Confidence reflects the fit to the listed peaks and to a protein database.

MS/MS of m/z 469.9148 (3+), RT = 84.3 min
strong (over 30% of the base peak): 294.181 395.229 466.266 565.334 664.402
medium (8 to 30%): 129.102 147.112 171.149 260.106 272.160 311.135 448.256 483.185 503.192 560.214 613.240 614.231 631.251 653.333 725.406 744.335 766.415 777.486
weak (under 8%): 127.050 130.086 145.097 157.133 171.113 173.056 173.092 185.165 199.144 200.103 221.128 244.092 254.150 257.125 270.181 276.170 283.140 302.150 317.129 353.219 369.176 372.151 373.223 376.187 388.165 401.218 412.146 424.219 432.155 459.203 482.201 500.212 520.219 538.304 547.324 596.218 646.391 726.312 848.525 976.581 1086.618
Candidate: unassigned
Precursor neutral mass: 1406.723 Da

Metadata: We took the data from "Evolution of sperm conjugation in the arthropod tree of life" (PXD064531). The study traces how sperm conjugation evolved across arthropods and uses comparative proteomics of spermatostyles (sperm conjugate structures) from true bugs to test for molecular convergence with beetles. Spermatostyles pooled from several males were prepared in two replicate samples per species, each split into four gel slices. Sample conditions: organism: Cuerna striata; material: spermatostyles (pooled from several males); extract: SDS-PAGE gel slice, in-gel tryptic digest; fraction: gel slice 2. Digestion: trypsin. Which instrument? Orbitrap Fusion Lumos.